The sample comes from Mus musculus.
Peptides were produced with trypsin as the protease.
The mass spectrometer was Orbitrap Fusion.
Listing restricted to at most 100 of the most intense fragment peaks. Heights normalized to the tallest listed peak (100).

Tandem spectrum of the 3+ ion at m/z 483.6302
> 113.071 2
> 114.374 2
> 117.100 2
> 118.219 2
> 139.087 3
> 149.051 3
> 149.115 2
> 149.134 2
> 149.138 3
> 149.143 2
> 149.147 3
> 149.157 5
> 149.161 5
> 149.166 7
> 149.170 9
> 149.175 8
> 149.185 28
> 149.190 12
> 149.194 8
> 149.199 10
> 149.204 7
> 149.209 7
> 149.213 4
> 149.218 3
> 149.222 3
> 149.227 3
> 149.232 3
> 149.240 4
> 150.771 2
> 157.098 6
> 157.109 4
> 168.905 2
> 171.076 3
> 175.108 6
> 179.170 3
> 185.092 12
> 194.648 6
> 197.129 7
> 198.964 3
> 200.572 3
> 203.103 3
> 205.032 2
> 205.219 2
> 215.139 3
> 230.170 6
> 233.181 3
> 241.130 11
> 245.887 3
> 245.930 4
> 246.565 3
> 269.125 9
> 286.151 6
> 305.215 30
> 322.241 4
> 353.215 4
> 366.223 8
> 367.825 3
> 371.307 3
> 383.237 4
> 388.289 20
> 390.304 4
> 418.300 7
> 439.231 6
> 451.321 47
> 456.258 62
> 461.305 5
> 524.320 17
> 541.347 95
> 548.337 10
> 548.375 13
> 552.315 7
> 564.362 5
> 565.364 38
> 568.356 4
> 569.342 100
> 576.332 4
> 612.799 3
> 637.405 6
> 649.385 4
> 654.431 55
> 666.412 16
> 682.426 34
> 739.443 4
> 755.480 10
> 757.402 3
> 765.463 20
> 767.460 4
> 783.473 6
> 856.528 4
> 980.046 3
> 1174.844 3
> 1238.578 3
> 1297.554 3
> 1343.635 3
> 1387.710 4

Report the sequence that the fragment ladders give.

The precursor at m/z 483.6302, charge 3+, has a neutral mass of 1447.869 Da.

y series read C-terminus first; origin at water plus a proton (19.018):
y1 451.321: +432.303 = K(+304.21)
y2 565.364: +114.043 = N
y3 666.412: +101.048 = T
y4 767.460: +101.048 = T
Beyond the last y ion, up to the whole peptide (MH+): 681.42 = an unread stretch

Here is the b series, read from the N-terminus and starting from a proton (1.007):
b2 286.151: +285.144 = a gap that may be E + R, or V + W (this step gives no order)
b4 456.258: +170.107 = a gap that may be A + V, or G + L/I (this step gives no order)
b5 569.342: +113.084 = L/I
b6 682.426: +113.084 = L/I
b7 783.473: +101.047 = T
How far from the last b ion to MH+ minus water? 647.39 = an unread stretch

Together the steps give [285.144 Da][170.107 Da]LLTTNK[+304.2071], with each open stretch written as its mass. Each L may be isoleucine.

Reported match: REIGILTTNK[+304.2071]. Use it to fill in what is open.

285.144 = RE (calculated 285.144)
170.107 = IG (calculated 170.106)
The whole peptide comes to 1447.868 Da, against 1447.869 measured.

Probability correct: 0.99
Marked peaks:
b5 569.342
a5 541.347
b4 456.258
a6 654.431
y1 451.321
y2 565.364
b6 682.426
intact tag 305.215
b7-H2O 765.463
y3 666.412
y2-NH3 548.337
a7 755.480
b2-NH3 269.125
b5-NH3 552.315
b7 783.473
b4-NH3 439.231
b2 286.151
y3-NH3 649.385
y4 767.460
b7-H2O^2 383.237